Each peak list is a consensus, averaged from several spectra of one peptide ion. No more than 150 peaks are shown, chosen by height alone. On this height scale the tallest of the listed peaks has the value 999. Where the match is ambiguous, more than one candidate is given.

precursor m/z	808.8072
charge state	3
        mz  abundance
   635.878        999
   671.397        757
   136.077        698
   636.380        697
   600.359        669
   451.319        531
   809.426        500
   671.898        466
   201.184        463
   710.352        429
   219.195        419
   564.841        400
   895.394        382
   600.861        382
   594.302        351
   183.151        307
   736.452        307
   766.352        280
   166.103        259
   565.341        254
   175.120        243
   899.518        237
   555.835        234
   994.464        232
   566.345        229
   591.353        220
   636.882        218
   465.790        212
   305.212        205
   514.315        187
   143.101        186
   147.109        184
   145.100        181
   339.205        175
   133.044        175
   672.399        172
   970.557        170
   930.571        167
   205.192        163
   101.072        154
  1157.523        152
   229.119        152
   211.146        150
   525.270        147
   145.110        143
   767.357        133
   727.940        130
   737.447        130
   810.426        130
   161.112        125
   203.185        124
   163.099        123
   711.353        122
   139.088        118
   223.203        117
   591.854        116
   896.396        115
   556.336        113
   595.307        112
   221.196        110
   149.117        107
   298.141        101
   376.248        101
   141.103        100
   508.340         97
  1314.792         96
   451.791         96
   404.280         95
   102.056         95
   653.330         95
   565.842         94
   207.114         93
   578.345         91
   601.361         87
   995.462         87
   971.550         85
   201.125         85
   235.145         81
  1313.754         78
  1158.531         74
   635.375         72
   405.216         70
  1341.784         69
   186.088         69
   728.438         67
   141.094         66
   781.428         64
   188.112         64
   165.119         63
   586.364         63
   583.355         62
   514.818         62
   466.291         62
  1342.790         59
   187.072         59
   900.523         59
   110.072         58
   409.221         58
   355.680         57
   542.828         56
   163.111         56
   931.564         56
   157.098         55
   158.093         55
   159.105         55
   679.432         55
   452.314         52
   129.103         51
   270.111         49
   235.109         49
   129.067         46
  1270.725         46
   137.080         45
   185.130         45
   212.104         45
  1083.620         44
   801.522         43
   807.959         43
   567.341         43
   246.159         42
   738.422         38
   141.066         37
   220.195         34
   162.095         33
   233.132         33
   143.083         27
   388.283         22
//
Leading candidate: (+304.21)-RIINEPTAAALAYGLDK(+304.21) (very high, 99%)
Modifications: an iTRAQ 8-plex tag on the N-terminus and an iTRAQ 8-plex tag on K17
Monoisotopic mass: 2423.3998 Da
Matched intensity: 48%
Bond coverage: 12 of 16
Explained peaks: 102.06 = E immonium; 136.08 = Y immonium; 137.08 = Y immonium M+1; 305.21 = tag ion; 405.22 = internal-LAYG; 451.32 = y1; 452.31 = y1 M+1; 465.79 = b5++; 466.29 = b5++ M+1; 514.32 = b6++; 514.82 = b6++ M+1; 555.84 = b7-H2O++; 556.34 = b7-H2O++ M+1; 564.84 = b7++; 565.34 = b7++ M+1; 565.84 = b7++ M+2; 591.35 = b8-H2O++; 591.85 = b8-H2O++ M+1; 600.36 = b8++; 600.86 = b8++ M+1; 601.36 = b8++ M+2; 635.88 = b9++; 636.38 = b9++ M+1; 636.88 = b9++ M+2; 671.40 = b10++; 671.90 = b10++ M+1; 672.40 = b10++ M+2; 679.43 = y3; 727.94 = b11++; 728.44 = b11++ M+1; 736.45 = y4; 737.45 = y4 M+1; 801.52 = b4; 899.52 = y5; 900.52 = y5 M+1; 930.57 = b5; 931.56 = b5 M+1; 970.56 = y6; 971.55 = y6 M+1; 1341.78 = b10; 1342.79 = b10 M+1

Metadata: Source organism: Escherichia coli. Fragmentation technique: HCD.